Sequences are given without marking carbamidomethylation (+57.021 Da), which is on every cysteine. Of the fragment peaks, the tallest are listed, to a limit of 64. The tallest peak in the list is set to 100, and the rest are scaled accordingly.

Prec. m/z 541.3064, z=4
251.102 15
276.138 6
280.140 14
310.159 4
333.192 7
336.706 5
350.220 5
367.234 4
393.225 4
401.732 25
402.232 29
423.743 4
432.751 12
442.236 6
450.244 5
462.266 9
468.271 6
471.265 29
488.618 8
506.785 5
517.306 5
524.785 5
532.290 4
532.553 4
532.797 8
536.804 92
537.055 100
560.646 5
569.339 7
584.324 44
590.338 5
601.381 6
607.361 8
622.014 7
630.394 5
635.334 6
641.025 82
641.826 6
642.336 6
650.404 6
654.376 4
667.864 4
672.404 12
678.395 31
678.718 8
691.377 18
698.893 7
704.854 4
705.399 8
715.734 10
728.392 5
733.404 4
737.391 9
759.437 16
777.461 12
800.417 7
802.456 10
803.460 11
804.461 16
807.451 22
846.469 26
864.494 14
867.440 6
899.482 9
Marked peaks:
462.266 → y4
672.404 → y6
336.706 → y6++
759.437 → y7
654.376 → y12++
488.618 → y13+++
560.646 → y15+++
584.324 → y16+++
622.014 → y17+++
641.025 → y18+++
678.718 → y19+++
737.391 → b14-NH3++
536.804 → precursor-H2O++++
537.055 → precursor-NH3++++
Putative peptide: QLGIATDRPRPPTSPLTSVR - 99%
PTMs: none
Molecular formula: C93H160N30O29
Precursor error: -0.1 ppm
Share of listed intensity explained: 45%
Cleavages seen: 10 of 19
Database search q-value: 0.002
Protein match: Non-ribosomal peptide synthetase/polyketide synthase (MXAN_3779, Q1D5W2)
Position in protein: 7654-7673
Species: Myxococcus xanthus
Observed mass: 2161.196 Da
Further peaks fit a co-eluting peptide: FASFIDKVR, charge 2, m/z 541.80; its peaks: y4 517.306, y5 630.394, y6 777.461, y7 864.494

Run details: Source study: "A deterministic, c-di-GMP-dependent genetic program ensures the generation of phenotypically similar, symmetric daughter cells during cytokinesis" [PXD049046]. This sample is of Myxococcus xanthus origin. Recorded for this sample: material: cells; treatment: biotin 100 µM and cephalexin 35 µg/ml; time: 4 h; medium: 1% CTT liquid medium; extract: streptavidin enrichment of biotinylated proteins, on-bead tryptic digest. Protease for the digest: trypsin. Data were collected with HCD fragmentation on Orbitrap Exploris 480.